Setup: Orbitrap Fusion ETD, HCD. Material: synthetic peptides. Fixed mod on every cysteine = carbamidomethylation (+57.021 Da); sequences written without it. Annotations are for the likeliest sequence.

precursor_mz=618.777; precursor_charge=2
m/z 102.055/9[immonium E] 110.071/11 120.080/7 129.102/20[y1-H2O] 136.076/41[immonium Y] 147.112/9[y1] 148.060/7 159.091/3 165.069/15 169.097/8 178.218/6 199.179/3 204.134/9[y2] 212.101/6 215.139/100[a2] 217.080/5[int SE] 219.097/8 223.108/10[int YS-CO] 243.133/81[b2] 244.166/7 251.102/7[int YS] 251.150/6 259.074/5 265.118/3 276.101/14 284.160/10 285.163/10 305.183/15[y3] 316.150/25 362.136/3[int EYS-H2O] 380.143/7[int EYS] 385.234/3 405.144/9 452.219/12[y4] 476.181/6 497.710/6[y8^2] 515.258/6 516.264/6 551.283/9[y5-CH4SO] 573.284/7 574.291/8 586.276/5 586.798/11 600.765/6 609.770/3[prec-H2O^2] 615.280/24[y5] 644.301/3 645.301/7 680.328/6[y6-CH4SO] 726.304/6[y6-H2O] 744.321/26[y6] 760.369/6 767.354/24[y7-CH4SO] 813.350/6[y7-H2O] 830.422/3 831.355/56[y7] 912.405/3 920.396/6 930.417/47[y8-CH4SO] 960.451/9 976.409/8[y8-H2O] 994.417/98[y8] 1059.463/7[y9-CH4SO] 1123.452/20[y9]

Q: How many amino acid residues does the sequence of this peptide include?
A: 10 residues in total.

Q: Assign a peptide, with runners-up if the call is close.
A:
  LEYSEYM[+15.9949]TGK | 99%

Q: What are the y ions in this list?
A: y1, y2, y3, y4, y5, y6, y7, y8 and y9.

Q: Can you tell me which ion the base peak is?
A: What appears at m/z 215.139 is a2, namely the first 2 residues (LE), charge 1+, minus CO.

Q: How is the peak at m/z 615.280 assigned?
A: m/z 615.280 = y5; the last 5 residues (YMTGK), charge 1+.

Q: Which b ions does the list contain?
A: b2.